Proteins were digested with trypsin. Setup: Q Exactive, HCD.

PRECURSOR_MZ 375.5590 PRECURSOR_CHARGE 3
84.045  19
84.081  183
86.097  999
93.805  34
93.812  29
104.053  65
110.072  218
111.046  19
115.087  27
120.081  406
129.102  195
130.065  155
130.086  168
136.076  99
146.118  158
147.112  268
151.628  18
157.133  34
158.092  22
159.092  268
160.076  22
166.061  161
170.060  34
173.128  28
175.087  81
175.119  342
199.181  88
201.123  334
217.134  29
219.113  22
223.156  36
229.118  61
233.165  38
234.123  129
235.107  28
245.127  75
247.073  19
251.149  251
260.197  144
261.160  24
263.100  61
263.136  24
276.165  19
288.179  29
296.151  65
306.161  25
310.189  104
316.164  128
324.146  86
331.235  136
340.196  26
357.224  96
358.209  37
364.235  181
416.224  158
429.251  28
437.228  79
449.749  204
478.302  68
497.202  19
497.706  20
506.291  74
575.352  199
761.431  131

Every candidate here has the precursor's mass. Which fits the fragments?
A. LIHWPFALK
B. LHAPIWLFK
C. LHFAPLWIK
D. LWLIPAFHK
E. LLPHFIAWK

A, peptide LIHWPFALK.

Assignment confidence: very high
Annotated peaks: imm L/I = 86.097 | imm F = 120.081 | imm W = 159.092 | y1 = 147.112 | internal IH = 251.149 | imm H = 110.072 | y7++ = 449.749 | y5 = 575.352 | y1-H2O = 129.102 | imm K-NH3 = 84.081 | b3 = 364.235 | y1-NH3 = 130.086 | y2 = 260.197 | y3 = 331.235 | y6 = 761.431 | internal PFA = 316.164 | a2 = 199.181 | internal HW = 324.146 | internal IHW = 437.228 | internal PF = 245.127 | y8++ = 506.291 | y4 = 478.302 | internal HW-CO = 296.151 | internal IH-CO = 223.156 | y5++ = 288.179 | internal PF-CO = 217.134 | internal PFAL = 429.251 | internal FA = 219.113